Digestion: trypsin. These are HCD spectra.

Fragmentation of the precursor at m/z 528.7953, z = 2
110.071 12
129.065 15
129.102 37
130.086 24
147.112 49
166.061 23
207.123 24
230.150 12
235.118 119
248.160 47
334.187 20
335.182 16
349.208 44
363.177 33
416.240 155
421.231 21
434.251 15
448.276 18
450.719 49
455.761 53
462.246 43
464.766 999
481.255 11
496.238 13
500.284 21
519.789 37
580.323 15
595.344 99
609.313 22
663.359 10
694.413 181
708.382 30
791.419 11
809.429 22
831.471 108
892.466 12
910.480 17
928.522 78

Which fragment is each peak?
immonium H: 110.071
b2: 129.065
y1-H2O: 129.102
y1-NH3: 130.086
y1: 147.112
int PH-CO: 207.123
y2-H2O: 230.150
int PH: 235.118
y2: 248.160
int PHV: 334.187
a4: 335.182
y3: 349.208
b4: 363.177
y7++: 416.240
a5: 434.251
y4: 448.276
y8-H2O++: 455.761
b5: 462.246
y8++: 464.766
int PHVF: 481.255
y9++: 500.284
precursor-H2O++: 519.789
int PHVFV: 580.323
y5: 595.344
b6: 609.313
y6: 694.413
b7: 708.382
b8-H2O: 791.419
b8: 809.429
y7: 831.471
b9-H2O: 892.466
b9: 910.480
y8: 928.522

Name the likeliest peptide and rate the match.
GAPHVFVTTK
Posterior probability: 99%
Runners-up: n/a